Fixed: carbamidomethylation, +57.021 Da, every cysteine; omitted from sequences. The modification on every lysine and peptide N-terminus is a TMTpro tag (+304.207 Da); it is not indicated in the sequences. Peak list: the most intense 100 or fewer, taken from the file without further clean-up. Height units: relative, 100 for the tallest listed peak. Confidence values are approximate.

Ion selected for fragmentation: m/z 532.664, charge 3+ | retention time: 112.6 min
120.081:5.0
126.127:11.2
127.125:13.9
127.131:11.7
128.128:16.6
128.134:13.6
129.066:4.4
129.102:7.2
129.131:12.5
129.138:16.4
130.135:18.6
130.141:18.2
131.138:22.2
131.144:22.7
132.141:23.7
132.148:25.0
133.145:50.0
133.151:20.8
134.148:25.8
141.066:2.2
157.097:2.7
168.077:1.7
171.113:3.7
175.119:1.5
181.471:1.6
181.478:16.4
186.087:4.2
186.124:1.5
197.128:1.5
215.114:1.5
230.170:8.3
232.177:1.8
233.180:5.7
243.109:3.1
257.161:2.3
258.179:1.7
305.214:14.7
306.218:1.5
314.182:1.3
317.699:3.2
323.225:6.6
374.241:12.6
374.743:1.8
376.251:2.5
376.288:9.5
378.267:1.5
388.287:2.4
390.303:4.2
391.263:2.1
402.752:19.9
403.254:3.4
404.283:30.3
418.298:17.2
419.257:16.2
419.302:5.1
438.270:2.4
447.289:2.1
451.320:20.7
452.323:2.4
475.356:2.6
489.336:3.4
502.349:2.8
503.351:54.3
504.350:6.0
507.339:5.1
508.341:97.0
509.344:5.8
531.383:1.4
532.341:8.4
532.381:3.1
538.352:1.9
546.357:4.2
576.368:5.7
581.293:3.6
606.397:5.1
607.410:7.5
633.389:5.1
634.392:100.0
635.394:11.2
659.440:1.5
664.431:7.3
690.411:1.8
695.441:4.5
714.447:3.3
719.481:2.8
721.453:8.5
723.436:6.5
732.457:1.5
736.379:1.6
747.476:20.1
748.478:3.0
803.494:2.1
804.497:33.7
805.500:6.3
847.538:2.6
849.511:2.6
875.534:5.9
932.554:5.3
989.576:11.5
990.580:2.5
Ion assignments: 451.320 (y1) | 508.341 (y2) | 607.410 (y3) | 664.431 (y4) | 721.453 (y5) | 849.511 (y7) | 404.283 (b1) | 503.351 (b2) | 634.392 (b3) | 747.476 (b4) | 804.497 (b5) | 875.534 (b6) | 932.554 (b7) | 989.576 (b8) | 376.288 (a1) | 475.356 (a2) | 606.397 (a3) | 719.481 (a4) | 847.538 (a6) | 129.066 (internal GA) | 129.102 (internal GV-CO) | 157.097 (internal GV) | 171.113 (internal LG) | 186.087 (internal GAG) | 243.109 (internal GAGG) | 305.214 (whole tag) | 126.127 (tag reporter) | 127.125 (tag reporter) | 127.131 (tag reporter) | 128.128 (tag reporter) | 128.134 (tag reporter) | 129.131 (tag reporter) | 129.138 (tag reporter) | 130.135 (tag reporter) | 130.141 (tag reporter) | 131.138 (tag reporter) | 131.144 (tag reporter) | 132.141 (tag reporter) | 132.148 (tag reporter) | 133.145 (tag reporter) | 133.151 (tag reporter) | 134.148 (tag reporter) | 306.218 (whole tag M+1) | 452.323 (y1 M+1) | 504.350 (b2 M+1) | 509.344 (y2 M+1) | 635.394 (b3 M+1) | 748.478 (b4 M+1) | 805.500 (b5 M+1) | 990.580 (b8 M+1)
First choice: VVMLGAGGVGK, probability 0.99
Modifications: only the fixed ones; Calculated monoisotopic mass: 1594.9726 Da; Intensity explained: 79%; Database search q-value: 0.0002

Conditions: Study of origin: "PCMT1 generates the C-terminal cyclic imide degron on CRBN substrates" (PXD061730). The study's record names Homo sapiens and Mus musculus. Conditions of this sample: run type: fraction series; material: hippocampus; tmt channels: wild type and Crbn knockout mice (4 each); fraction: 10. Cleaved with trypsin. Data were collected with HCD fragmentation on Orbitrap Eclipse.